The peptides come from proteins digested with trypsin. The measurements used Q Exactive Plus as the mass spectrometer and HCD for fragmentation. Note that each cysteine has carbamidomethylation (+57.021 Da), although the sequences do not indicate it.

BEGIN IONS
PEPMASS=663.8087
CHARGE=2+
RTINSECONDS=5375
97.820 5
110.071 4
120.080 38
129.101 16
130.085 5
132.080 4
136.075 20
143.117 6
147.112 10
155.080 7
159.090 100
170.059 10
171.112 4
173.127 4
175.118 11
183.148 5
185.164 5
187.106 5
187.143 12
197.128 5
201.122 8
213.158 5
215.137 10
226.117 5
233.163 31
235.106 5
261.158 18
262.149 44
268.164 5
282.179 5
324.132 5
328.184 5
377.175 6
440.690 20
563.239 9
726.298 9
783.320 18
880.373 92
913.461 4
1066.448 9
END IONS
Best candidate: FIWPGYGEN(+0.98)SR (confidence 99%)
Modified residues: deamidation on N9 | Elemental formula: C62H83N15O18 | Calculated mass: 1325.6041 Da | Explained intensity: 73% | Neutral mass: 1325.603 Da
Fragment ions:
120.080  F immonium
136.075  Y immonium
155.080  internal-PG
159.090  W immonium
175.118  y1
233.163  a2
261.158  b2
262.149  y2
377.175  y3
440.690  y8++
563.239  y5
726.298  y6
783.320  y7
880.373  y8
1066.448  y9